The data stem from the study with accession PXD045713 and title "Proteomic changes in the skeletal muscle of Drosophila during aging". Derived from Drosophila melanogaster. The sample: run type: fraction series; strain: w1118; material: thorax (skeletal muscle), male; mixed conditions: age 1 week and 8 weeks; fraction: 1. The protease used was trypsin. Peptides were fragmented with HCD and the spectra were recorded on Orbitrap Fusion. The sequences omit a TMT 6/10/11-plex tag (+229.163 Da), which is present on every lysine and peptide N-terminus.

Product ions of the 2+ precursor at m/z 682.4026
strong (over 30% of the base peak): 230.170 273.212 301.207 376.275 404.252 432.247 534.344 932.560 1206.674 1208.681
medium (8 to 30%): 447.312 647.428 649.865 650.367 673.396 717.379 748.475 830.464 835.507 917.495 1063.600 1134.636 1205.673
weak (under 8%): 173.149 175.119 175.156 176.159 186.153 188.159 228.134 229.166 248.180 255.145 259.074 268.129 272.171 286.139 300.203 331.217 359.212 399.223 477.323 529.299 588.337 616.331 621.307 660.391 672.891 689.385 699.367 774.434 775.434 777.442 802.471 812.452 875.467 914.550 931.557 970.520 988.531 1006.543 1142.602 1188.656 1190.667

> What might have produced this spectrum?
AMPSTLSAK (99%)

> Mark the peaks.
whole tag at 230.170 | internal PST-H2O at 268.129 | a1 at 273.212 | internal PST at 286.139 | b1 at 301.207 | y1 at 376.275 | internal PSTL at 399.223 | a2 at 404.252 | b2 at 432.247 | y2 at 447.312 | b3 at 529.299 | y3 at 534.344 | a4 at 588.337 | b4 at 616.331 | y4 at 647.428 | parent-H2O++ at 673.396 | a5 at 689.385 | b5-H2O at 699.367 | b5 at 717.379 | y5 at 748.475 | a6 at 802.471 | b6-H2O at 812.452 | b6 at 830.464 | y6 at 835.507 | y7-H2O at 914.550 | b7 at 917.495 | y7 at 932.560 | b8-H2O at 970.520 | b8 at 988.531 | y8 at 1063.600